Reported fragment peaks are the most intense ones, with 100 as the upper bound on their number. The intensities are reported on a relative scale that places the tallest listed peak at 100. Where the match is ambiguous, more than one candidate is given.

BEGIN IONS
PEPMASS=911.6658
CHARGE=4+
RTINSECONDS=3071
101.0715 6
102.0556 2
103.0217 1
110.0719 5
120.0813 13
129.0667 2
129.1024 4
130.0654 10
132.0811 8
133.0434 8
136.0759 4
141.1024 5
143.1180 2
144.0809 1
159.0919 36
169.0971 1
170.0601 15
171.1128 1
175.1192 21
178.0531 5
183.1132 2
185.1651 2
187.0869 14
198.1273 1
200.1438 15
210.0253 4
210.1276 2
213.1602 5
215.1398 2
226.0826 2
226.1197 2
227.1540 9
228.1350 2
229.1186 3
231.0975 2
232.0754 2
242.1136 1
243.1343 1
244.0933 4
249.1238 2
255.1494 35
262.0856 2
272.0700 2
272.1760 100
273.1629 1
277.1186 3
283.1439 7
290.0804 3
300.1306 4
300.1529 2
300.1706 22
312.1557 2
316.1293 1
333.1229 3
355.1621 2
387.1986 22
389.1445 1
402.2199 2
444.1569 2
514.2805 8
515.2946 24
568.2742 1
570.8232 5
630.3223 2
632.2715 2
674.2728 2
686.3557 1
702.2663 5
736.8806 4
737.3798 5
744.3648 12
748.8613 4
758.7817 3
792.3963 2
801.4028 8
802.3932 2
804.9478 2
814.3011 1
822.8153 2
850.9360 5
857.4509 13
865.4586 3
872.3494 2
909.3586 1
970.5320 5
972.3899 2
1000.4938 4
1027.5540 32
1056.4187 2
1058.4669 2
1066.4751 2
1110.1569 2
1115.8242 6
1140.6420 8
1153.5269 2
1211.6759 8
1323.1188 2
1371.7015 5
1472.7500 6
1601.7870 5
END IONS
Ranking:
- WIFEC(cam)QHGPAEC(cam)EGNQVETC(cam)AIGLLNDKPDR	high
PTMs: carbamidomethylation on C5, carbamidomethylation on C12 and carbamidomethylation on C20 | Formula: C154H235N45O52S3 | Theoretical neutral mass: 3642.6290 Da | Mass error: +1.4 ppm | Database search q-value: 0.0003 | Source protein: Uncharacterized protein (BOX15_Mlig022516g2, A0A267F2H9) | Species: Macrostomum lignano | Precursor neutral mass: 3642.634 Da | Order not shown by the fragments: W1-I2, E4-E13, G14-Q16, P29-D30
Assigned peaks: imm. Q (101.0715) | imm. E (102.0556) | imm. H (110.0719) | imm. F (120.0813) | imm. C(cam) (133.0434) | internal-PA-CO (141.1024) | internal-IG-CO (143.1180) | imm. W (159.0919) | internal-PA (169.0971) | internal-IG (171.1128) | y1+ (175.1192) | internal-GPA (226.1197) | internal-QV (228.1350) | internal-VE (229.1186) | internal-ET (231.0975) | internal-C(cam)A (232.0754) | internal-FE-CO (249.1238) | internal-TC(cam) (262.0856) | internal-EC(cam)-H2O (272.0700) | a2+ (272.1760) | internal-FE (277.1186) | internal-EC(cam) (290.0804) | internal-GNQ (300.1306) | b2+ (300.1706) | internal-TC(cam)A (333.1229) | internal-GPAE (355.1621) | y3+ (387.1986) | y9++ (514.2805) | y4+ (515.2946) | y10++ (570.8232) | y5+ (630.3223) | y12++ (686.3557) | y13++ (736.8806) | y13++ iso1 (737.3798) | y6+ (744.3648) | y14-H2O++ (792.3963) | y14++ (801.4028) | y15++ (850.9360) | y7+ (857.4509) | y8+ (970.5320) | b16++ (972.3899) | y18++ (1000.4938) | y9+ (1027.5540) | y28+++ (1066.4751) | y10+ (1140.6420) | y11+ (1211.6759) | y12+ (1371.7015) | y13+ (1472.7500) | y14+ (1601.7870)

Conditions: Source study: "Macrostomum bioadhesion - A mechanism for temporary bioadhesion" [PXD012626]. The sample is from Macrostomum lignano. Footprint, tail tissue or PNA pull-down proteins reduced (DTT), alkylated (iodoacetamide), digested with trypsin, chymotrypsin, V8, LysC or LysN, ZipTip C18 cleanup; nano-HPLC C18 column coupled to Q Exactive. Sample details: strain: DV1; material: tail tissue; extract: deglycosylated. Digestion of the proteins employed trypsin. For these measurements the instrument was Q Exactive and fragmentation was done by HCD.